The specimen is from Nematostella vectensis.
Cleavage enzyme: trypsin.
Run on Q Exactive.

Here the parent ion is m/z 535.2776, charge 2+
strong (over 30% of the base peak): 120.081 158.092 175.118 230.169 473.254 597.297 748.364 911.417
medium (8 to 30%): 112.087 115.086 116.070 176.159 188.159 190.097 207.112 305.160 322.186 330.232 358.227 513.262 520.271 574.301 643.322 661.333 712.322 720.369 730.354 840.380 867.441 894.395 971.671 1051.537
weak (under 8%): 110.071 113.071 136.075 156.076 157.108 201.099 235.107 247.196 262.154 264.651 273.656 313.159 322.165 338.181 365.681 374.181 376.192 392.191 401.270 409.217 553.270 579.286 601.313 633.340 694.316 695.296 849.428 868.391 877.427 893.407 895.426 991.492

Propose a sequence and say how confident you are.
[+229.1629]-QDTSSFR 99%

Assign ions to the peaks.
{"immonium R-NH3": 112.087, "immonium F": 120.081, "y1-H2O": 157.108, "y1-NH3": 158.092, "y1": 175.118, "int SF-CO": 207.112, "intact tag": 230.169, "int SF": 235.107, "y2-NH3": 305.160, "y2": 322.186, "a1": 330.232, "b1": 358.227, "y3-NH3": 392.191, "y3": 409.217, "b2": 473.254, "b3": 574.301, "y5-H2O": 579.286, "y5": 597.297, "a4": 633.340, "b4-H2O": 643.322, "b4": 661.333, "y6-H2O": 694.316, "y6-NH3": 695.296, "y6": 712.322, "a5": 720.369, "b5-H2O": 730.354, "b5": 748.364, "a6": 867.441, "b6-H2O": 877.427, "b6": 895.426}

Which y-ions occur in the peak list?
y1, y2, y3, y5 and y6.

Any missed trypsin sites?
It has none.

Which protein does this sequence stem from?
Enkurin domain-containing protein (NEMVEDRAFT_v1g164783, A7S040), residues 44 to 50.

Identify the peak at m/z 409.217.
Assignment for m/z 409.217: y3, i.e. the last 3 residues (SFR), charge 1+.